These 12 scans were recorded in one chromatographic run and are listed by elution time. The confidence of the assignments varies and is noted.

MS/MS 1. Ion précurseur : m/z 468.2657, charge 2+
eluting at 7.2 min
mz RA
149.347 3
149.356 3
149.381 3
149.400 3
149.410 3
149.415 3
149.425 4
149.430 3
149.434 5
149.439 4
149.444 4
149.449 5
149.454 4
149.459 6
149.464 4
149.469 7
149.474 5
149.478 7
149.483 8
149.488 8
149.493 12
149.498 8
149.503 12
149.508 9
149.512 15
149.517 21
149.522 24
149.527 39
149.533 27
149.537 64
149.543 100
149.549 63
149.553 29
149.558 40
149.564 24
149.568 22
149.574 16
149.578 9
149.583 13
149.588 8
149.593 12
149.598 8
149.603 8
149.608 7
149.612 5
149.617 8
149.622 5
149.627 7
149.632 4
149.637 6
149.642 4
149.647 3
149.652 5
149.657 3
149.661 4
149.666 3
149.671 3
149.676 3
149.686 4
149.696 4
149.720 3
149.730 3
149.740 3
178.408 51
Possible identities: unknown
Measured neutral mass: 934.517 Da

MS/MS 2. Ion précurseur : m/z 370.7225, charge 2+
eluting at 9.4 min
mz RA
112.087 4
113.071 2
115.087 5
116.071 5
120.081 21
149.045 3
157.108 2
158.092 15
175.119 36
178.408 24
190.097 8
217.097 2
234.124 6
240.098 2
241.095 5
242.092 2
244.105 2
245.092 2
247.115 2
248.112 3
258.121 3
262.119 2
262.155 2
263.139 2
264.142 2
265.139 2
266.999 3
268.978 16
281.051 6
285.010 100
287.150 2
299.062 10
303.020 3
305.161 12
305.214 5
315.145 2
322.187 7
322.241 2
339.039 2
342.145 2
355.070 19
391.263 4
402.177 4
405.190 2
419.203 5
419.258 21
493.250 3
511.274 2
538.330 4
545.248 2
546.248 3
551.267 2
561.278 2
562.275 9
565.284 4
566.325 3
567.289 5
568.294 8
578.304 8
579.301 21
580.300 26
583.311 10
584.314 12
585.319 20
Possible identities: unidentified
Measured neutral mass: 739.430 Da

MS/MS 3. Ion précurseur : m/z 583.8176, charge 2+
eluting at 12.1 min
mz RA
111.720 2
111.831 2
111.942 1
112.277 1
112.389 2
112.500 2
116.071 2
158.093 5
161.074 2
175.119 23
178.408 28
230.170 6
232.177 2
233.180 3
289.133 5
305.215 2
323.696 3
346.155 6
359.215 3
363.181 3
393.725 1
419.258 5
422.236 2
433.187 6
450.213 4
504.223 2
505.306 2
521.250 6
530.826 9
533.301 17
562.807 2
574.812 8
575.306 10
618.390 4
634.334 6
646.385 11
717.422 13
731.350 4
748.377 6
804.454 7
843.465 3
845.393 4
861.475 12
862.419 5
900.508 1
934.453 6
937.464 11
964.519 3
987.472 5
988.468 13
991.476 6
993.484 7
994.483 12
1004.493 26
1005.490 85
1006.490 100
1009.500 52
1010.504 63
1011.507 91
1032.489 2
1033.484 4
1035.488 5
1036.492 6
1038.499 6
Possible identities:
1) [TMTpro]-NNLASGMR (firm, 99%)
Precursor mass error: +0.7 ppm
Protein match: Gametocyte-specific factor 1 (GTSF1, Q8WW33)
Location: 142-149
Measured neutral mass: 1165.621 Da
Explained peaks:
m/z 175.119: y1
m/z 533.301: b2
m/z 717.422: b4
m/z 861.475: b6
m/z 646.385: b3
m/z 575.306: precursor-NH3++
m/z 574.812: precursor-H2O++
m/z 804.454: b5
m/z 433.187: y4-NH3
m/z 748.377: y7
m/z 521.250: y5
m/z 346.155: y3-NH3
m/z 634.334: y6
m/z 158.093: y1-NH3
m/z 419.258: b1
m/z 289.133: y2-NH3
m/z 618.390: a3
m/z 450.213: y4
m/z 731.350: y7-NH3
m/z 843.465: b6-H2O
m/z 363.181: y3
m/z 504.223: y5-NH3
m/z 305.215: cleaved tag
m/z 505.306: a2

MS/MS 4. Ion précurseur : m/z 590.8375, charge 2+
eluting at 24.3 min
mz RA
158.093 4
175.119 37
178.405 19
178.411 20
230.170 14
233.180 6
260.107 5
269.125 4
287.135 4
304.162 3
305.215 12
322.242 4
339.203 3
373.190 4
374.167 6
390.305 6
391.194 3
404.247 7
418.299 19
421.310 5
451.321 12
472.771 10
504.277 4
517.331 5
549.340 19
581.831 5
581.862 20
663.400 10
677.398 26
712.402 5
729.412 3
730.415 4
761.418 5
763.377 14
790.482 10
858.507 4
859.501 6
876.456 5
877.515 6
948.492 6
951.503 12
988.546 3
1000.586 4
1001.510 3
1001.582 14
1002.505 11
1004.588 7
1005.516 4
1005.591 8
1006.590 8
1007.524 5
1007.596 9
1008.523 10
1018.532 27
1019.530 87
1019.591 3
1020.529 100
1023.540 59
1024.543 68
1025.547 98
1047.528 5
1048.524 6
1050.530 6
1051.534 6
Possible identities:
1) [TMTpro]-IMQLSER (good, 90%)
Precursor mass error: -0.2 ppm
Protein match: Deoxyribonuclease TATDN3 (TATDN3, Q17R31)
Location: 52-58
Measured neutral mass: 1179.660 Da
Explained peaks:
m/z 175.119: y1
m/z 677.398: b3
m/z 418.299: b1
m/z 549.340: b2
m/z 763.377: y6
m/z 305.215: cleaved tag
m/z 790.482: b4
m/z 877.515: b5
m/z 374.167: y3-NH3
m/z 859.501: b5-H2O
m/z 390.305: a1
m/z 581.831: precursor-H2O++
m/z 158.093: y1-NH3
m/z 504.277: y4
m/z 373.190: y6-H2O++
m/z 287.135: y2-NH3
m/z 391.194: y3
m/z 988.546: b6-H2O
m/z 304.162: y2

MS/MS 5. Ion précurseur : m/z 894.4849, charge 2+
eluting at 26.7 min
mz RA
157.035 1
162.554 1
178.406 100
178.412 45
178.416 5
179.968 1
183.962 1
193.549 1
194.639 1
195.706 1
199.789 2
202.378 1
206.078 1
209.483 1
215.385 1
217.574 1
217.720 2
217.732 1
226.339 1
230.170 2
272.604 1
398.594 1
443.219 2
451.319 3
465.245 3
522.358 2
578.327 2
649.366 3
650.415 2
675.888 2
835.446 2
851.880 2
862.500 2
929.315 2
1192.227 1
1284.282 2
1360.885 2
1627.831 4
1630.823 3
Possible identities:
1) [TMTpro]-C[Carbamidomethyl]LAWSSEQAK[TMTpro] (good, 90%)
Precursor mass error: +1.1 ppm
Protein match: Prothrombin (F2, P00735)
Location: 235-244
Measured neutral mass: 1786.955 Da
Explained peaks:
m/z 451.319: y1
m/z 649.366: b3
m/z 465.245: b1
m/z 835.446: b4
m/z 522.358: y2
m/z 578.327: b2
m/z 650.415: y3

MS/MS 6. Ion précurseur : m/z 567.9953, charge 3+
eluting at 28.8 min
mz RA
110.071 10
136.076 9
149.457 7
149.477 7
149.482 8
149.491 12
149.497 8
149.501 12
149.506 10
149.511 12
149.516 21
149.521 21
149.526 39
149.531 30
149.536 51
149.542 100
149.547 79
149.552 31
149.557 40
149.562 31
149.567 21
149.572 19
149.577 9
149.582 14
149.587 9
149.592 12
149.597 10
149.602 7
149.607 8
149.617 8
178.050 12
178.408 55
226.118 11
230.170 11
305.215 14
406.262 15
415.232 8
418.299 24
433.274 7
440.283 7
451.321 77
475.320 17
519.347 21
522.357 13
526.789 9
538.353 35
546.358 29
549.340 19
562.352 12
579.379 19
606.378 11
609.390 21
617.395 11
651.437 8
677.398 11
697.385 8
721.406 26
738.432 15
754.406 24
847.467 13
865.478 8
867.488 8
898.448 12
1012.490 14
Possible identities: no peptide assigned
Measured neutral mass: 1700.964 Da

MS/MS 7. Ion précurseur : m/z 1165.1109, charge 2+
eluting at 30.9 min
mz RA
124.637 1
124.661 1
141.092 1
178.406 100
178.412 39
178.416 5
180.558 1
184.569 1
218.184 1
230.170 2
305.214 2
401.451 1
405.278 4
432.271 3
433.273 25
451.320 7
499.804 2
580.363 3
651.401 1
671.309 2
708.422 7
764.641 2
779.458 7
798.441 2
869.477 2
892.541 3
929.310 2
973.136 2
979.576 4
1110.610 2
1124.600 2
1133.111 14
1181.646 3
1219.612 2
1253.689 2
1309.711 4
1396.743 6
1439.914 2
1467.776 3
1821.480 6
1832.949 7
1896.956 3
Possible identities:
1) [TMTpro]-QPM[Oxidation]NAASGAAMSLAGAEK[TMTpro] (firm, 99%)
Precursor mass error: +0.4 ppm
Protein match: Amino acid transporter heavy chain SLC3A2 (SLC3A2, P08195)
Location: 123-140
Measured neutral mass: 2328.207 Da
Explained peaks:
m/z 433.273: b1
m/z 1133.111: precursor-CH4SO++
m/z 451.320: y1
m/z 1832.949: y17-CH4SO
m/z 708.422: y4
m/z 779.458: y5
m/z 1396.743: y12
m/z 979.576: y7
m/z 1309.711: y11
m/z 405.278: a1
m/z 892.541: y6
m/z 580.363: y2
m/z 1896.956: y17
m/z 1181.646: y9
m/z 1467.776: y13
m/z 869.477: b6-CH4SO
m/z 305.214: cleaved tag
m/z 1110.610: y8
m/z 798.441: b5-CH4SO
m/z 1219.612: b10
m/z 651.401: y3

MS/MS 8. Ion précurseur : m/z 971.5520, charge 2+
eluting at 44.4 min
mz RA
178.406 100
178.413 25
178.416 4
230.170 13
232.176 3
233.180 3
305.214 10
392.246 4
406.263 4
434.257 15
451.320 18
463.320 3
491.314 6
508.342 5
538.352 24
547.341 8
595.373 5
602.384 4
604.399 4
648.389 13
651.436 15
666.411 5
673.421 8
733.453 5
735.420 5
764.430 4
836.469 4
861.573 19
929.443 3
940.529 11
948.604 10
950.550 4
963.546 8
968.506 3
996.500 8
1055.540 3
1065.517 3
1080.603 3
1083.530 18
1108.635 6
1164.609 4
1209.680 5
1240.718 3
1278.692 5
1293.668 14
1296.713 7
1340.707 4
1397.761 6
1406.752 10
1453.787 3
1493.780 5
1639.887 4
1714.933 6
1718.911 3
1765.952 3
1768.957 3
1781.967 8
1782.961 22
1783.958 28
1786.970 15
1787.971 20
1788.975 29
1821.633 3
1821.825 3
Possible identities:
1) [TMTpro]-SVIC[Carbamidomethyl]VEGNIASGK[TMTpro] (good, 90%)
Precursor mass error: +2.3 ppm
Protein match: Thymidine kinase 2, mitochondrial (TK2, O00142)
Location: 51-63
Measured neutral mass: 1941.089 Da
Explained peaks:
m/z 451.320: y1
m/z 305.214: cleaved tag
m/z 491.314: b2
m/z 595.373: y3
m/z 666.411: y4
m/z 508.342: y2
m/z 604.399: b3
m/z 392.246: b1
m/z 764.430: b4
m/z 463.320: a2

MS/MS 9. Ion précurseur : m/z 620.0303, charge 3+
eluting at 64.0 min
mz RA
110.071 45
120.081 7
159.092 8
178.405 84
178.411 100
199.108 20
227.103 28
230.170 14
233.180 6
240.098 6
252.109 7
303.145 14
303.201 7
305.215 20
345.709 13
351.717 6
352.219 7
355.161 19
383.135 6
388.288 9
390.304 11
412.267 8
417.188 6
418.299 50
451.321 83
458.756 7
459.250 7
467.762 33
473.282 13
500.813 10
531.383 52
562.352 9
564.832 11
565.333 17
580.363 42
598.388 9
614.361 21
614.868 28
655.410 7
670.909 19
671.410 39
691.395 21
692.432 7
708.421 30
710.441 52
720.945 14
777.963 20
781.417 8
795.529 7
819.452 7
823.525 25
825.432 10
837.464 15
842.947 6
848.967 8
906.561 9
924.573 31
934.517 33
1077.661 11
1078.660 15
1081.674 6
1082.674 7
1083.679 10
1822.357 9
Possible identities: no peptide assigned
Measured neutral mass: 1857.069 Da

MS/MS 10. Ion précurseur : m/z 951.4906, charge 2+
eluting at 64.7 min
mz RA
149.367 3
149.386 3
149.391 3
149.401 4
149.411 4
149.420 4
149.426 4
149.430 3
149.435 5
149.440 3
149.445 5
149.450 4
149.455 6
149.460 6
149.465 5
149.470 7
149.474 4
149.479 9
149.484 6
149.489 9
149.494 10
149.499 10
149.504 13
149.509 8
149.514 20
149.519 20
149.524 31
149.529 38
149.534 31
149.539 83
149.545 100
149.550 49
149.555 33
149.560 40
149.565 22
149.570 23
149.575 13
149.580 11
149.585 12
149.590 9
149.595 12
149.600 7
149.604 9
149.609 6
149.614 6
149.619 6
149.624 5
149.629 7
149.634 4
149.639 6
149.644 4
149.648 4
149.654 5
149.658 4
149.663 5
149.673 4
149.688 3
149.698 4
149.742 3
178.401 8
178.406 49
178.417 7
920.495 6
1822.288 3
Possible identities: unassigned
Measured neutral mass: 1900.967 Da

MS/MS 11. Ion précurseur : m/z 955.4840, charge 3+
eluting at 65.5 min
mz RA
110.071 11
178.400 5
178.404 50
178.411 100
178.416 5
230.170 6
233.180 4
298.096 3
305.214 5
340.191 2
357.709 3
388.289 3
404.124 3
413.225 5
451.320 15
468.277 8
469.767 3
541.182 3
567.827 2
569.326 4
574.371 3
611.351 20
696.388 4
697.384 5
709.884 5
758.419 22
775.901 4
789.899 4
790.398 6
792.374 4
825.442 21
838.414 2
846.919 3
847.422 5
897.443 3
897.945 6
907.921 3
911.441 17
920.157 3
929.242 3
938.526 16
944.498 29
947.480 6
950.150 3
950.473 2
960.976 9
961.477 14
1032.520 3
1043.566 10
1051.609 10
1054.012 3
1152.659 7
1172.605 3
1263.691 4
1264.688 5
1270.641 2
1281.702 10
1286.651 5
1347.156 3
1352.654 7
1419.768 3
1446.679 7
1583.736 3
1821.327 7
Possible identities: not identified
Measured neutral mass: 2863.430 Da

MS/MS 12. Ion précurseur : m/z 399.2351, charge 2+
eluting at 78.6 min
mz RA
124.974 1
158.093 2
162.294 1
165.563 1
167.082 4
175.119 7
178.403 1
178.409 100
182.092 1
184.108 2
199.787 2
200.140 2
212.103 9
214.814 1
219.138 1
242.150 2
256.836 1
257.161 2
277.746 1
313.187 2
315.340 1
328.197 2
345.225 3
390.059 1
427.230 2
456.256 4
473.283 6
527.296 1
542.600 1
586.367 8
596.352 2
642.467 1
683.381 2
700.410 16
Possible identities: unassigned
Measured neutral mass: 796.456 Da

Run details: Origin (species): Homo sapiens. Conditions of this sample: strain: HCT116; material: cell lysate; extract: soluble fraction after 48-58 °C heat gradient; multiplexed treatments: water control, O-acetyl-ADP-ribose, ADP-ribose, nicotinamide, NAD, AMP (1 mM each). The proteins underwent trypsin digestion. Fragmentation: HCD; instrument: Orbitrap Fusion Lumos.